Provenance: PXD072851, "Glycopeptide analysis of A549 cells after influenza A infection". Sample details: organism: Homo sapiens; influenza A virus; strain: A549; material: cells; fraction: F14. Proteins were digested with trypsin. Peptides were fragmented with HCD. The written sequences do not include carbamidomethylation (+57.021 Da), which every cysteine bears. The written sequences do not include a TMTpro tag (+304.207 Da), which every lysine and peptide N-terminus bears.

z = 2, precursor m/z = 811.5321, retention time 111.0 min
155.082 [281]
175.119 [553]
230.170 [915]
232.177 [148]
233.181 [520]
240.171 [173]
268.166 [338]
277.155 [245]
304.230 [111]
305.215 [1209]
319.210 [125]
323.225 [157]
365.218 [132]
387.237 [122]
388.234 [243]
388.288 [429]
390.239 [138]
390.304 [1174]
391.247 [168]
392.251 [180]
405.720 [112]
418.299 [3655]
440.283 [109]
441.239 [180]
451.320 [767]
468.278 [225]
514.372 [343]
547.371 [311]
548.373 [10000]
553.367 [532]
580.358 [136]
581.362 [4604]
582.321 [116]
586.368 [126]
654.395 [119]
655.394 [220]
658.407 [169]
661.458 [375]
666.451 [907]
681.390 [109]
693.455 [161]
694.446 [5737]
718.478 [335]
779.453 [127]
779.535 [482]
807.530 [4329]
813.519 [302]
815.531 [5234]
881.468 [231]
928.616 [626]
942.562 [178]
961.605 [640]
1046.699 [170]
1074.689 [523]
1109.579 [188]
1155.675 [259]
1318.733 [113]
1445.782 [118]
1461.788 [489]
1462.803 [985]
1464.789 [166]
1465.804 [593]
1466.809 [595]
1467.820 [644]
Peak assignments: 451.320 -> y(1) | 548.373 -> y(2) | 661.458 -> y(3) | 718.478 -> y(4) | 815.531 -> y(5) | 928.616 -> y(6) | 418.299 -> b(1) | 581.362 -> b(2) | 694.446 -> b(3) | 807.530 -> b(4) | 961.605 -> b(6) | 1074.689 -> b(7) | 390.304 -> a(1) | 553.367 -> a(2) | 666.451 -> a(3) | 779.535 -> a(4) | 1046.699 -> a(7) | 155.082 -> internal-PG | 268.166 -> internal-IPG | 277.155 -> internal-YI | 365.218 -> internal-PGIP | 390.239 -> internal-YII | 305.215 -> tag ion
Match: LYIIPGIPK
Estimated confidence: 99%
Mods: only the fixed ones
Elemental formula: C67[13C]14H134N12[15N]4O17
Precursor mass error: +2.0 ppm
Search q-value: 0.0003
From protein: m7GpppN-mRNA hydrolase (DCP2, Q8IU60)
Taxon: Homo sapiens
Neutral mass: 1621.050 Da
Order taken from the database: none
Likely also present: YNVEAVELLIR, charge 2, m/z 811.98; its peaks: 175.119 -> y(1) | 514.372 -> y(4) | 582.321 -> b(2) | 681.390 -> b(3) | 813.519 -> y(7) | 881.468 -> b(5) | 942.562 -> y(8) | 1109.579 -> b(7) | 1155.675 -> y(10)